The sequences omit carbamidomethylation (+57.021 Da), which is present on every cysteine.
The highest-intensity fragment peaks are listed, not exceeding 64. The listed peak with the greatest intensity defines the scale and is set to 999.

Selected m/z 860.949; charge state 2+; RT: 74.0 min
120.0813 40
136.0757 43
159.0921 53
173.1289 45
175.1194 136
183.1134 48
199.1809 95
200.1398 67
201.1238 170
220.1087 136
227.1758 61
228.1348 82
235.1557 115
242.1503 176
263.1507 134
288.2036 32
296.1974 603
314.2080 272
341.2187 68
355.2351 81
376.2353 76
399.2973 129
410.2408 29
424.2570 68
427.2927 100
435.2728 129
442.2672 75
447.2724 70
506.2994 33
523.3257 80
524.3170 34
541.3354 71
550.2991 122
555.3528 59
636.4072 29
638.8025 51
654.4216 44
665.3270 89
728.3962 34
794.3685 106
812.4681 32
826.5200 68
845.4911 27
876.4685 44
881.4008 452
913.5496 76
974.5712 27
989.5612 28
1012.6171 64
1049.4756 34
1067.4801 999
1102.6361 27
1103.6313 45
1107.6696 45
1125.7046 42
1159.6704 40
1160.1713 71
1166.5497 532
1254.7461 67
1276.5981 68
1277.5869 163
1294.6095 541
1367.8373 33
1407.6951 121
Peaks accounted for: F immonium at 120.0813, W immonium at 159.0921, a2 at 173.1289, y1 at 175.1194, b2-H2O at 183.1134, LI-CO internal at 199.1809, QV-CO internal at 200.1398, b2 at 201.1238, LI internal at 227.1758, QV internal at 228.1348, IQ internal at 242.1503, y2 at 288.2036, b3-H2O at 296.1974, b3 at 314.2080, IQV internal at 341.2187, LIQ internal at 355.2351, a4 at 399.2973, b4 at 427.2927, y3 at 435.2728, SLIQ internal at 442.2672, y4 at 550.2991, b5 at 555.3528, b6-H2O at 636.4072, y10-H2O++ at 638.8025, b6 at 654.4216, y5 at 665.3270, y6 at 794.3685, y7 at 881.4008, y8-H2O at 1049.4756, y8 at 1067.4801, y9 at 1166.5497, y10-H2O at 1276.5981, y10-NH3 at 1277.5869, y10 at 1294.6095, y11 at 1407.6951
Top candidate: LSLIQVWSEDDFIR, very strong
PTMs: none; Share of listed intensity explained: 78%; Cleavages seen: 12 of 13; From protein: Protein Syd (syd, P60155); Position in protein: 98-111; Protein's organism: Photorhabdus laumondii; Neutral mass: 1719.883 Da; Order not fixed by the main ion series: L1-S2

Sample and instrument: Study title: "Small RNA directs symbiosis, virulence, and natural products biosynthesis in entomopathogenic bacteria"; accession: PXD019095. The sample under study is from Photorhabdus laumondii. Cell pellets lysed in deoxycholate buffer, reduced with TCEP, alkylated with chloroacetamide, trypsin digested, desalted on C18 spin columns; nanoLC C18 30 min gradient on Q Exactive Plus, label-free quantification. The proteins had been digested by trypsin.